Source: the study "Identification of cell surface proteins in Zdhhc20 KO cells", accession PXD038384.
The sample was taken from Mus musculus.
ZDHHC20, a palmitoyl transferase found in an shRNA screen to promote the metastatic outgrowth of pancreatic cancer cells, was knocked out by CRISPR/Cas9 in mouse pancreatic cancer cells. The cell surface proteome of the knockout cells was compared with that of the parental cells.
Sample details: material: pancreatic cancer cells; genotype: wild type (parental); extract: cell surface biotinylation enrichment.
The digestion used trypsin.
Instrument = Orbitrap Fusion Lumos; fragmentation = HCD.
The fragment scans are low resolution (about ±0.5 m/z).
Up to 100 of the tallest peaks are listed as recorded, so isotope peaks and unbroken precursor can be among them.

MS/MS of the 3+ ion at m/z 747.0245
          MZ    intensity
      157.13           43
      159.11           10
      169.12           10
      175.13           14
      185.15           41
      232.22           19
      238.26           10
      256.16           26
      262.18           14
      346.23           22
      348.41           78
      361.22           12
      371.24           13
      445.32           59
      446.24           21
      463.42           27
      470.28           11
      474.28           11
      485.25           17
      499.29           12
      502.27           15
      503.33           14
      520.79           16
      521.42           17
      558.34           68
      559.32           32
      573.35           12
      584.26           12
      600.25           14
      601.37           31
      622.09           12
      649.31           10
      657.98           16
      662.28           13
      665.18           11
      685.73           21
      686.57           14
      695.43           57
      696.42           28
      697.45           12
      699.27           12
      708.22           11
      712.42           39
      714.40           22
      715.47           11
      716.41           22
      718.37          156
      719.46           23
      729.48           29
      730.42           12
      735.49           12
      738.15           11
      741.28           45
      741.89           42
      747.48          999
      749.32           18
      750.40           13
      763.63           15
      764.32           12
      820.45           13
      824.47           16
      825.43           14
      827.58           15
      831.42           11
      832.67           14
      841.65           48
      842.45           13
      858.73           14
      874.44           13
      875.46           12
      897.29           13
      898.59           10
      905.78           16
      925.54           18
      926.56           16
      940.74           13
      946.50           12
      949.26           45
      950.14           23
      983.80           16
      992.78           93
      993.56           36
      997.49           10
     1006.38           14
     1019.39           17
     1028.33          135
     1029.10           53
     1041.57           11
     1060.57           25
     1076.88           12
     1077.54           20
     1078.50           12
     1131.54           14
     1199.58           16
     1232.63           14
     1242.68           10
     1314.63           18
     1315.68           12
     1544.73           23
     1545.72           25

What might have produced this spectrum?
#1 SPASSQRPSVSDDTEHLVNGR [0.90]

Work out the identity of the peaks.
  175.13 y1
  232.22 y2
  346.23 y3
  445.32 y4
  695.43 y6
  348.41 y6^2+
  824.47 y7
  925.54 y8
  463.42 y8^2+
  520.79 y9^2+
  1242.68 y11
  622.09 y11^2+
  763.63 y14^2+
  905.78 y16^2+
  949.26 y17^2+
  992.78 y18^2+
  1028.33 y19^2+
  685.73 y19^3+
  718.37 y20^3+
  185.15 b2
  256.16 b3
  714.40 b7
  997.49 b10
  499.29 b10^2+
  1199.58 b12
  600.25 b12^2+
  1314.63 b13
  657.98 b13^2+
  708.22 b14^2+
  1544.73 b15
  238.26 b3-H2O
  699.27 b14-H2O^2+
  741.28 precursor-H2O^3+
  446.24 y4 isotope
  715.47 b7 isotope
  1315.68 b13 isotope
  1545.72 b15 isotope

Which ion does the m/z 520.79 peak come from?
The identity of the m/z 520.79 peak is y9^2+: the last 9 residues (DTEHLVNGR), charge 2+.

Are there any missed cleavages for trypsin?
Zero.

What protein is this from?
Isoform 2 of Integrin beta-4 (Itgb4, A2A863-2), residues 1358 to 1378 (not unique: other genes encoding it, 4).